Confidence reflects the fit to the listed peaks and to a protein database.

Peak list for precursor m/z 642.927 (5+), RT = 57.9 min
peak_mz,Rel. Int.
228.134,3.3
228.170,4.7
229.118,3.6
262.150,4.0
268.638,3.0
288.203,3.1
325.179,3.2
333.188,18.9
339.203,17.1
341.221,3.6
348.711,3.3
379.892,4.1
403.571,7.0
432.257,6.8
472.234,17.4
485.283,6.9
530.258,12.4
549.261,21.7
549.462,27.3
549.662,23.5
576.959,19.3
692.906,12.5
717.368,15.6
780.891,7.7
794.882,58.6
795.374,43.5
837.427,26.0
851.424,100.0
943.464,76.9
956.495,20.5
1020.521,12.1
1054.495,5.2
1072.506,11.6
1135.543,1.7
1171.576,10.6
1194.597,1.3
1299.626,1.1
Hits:
- RHQNLPQEREGEGGLPLQVEPEWRNEL: highly likely
Formula: C138H216N44O45
Share of listed intensity explained: 61%
Bonds covered: 9 of 26
Source protein: Putative helicase MOV-10 (Mov10, P23249)
Organism: Mus musculus
Observed mass: 3209.599 Da
Fragment annotation: y5 at 717.368, y7 at 943.464, y7++ at 472.234, y8 at 1072.506, y9 at 1171.576, y10 at 1299.626, b4++ at 268.638, b5++ at 325.179, b14++ at 794.882, b14+++ at 530.258, b15++ at 851.424, b17++ at 956.495, b18++ at 1020.521, y8-H2O at 1054.495, internal-NL at 228.134, internal-VE at 229.118, internal-LPQ at 339.203, internal-LQV at 341.221

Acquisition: The material is from Mus musculus. Conditions of this sample: material: nuclear extract; extract: GFP-trap immunoprecipitate. Protease: trypsin. Instrument used: Q Exactive HF-X. Fragmentation used: HCD.